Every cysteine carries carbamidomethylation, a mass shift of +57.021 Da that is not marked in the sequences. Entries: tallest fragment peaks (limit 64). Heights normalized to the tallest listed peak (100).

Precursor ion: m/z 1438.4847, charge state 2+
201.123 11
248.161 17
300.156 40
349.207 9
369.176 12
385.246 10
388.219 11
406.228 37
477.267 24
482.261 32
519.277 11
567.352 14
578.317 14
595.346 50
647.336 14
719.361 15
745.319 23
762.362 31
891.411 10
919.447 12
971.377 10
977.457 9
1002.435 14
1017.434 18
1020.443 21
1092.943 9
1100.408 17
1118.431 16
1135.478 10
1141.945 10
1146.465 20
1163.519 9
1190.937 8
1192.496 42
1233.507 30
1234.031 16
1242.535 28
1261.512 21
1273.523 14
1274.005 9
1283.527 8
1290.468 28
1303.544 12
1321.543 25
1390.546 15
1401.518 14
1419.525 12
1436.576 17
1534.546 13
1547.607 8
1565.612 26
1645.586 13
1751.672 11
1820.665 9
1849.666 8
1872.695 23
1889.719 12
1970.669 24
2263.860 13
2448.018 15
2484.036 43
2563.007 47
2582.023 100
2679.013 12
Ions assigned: 248.161 = y2; 349.207 = y3; 406.228 = y4; 477.267 = y5; 578.317 = y6; 745.319 = y7; 1118.431 = y10; 1290.468 = y12; 1419.525 = y13; 1534.546 = y14; 1849.666 = y17; 300.156 = b3; 388.219 = y4-H2O; 647.336 = y7-H3PO4; 762.362 = y8-H3PO4; 891.411 = y9-H3PO4; 971.377 = y9-H2O; 1020.443 = y10-H3PO4; 1100.408 = y10-H2O; 1135.478 = y11-H3PO4; 1192.496 = y12-H3PO4; 1321.543 = y13-H3PO4; 1401.518 = y13-H2O; 1436.576 = y14-H3PO4; 1565.612 = y15-H3PO4; 1645.586 = y15-H2O; 1751.672 = y17-H3PO4; 482.261 = b5-H3PO4; 595.346 = b6-H3PO4
Sequence: ALDIS[+79.9663]LS[+79.9663]S[+79.9663]GEEDEGDEEDS[+79.9663]TAGTTK (0.98)
Explained intensity: 48%
Bond coverage: 12 of 24
Protein: pre-rRNA 2'-O-ribose RNA methyltransferase FTSJ3 (FTSJ3, Q8IY81)
Observed mass: 2874.955 Da
Order not fixed by the main ion series: A1-D3, I4-S8, G9-E11, G14-D15, E16-D18, T24-K25

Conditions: The sample comes from Homo sapiens. Proteins were cut into peptides with trypsin. Run on Q Exactive HF-X. Note that fragments of known charge are reported as if singly charged.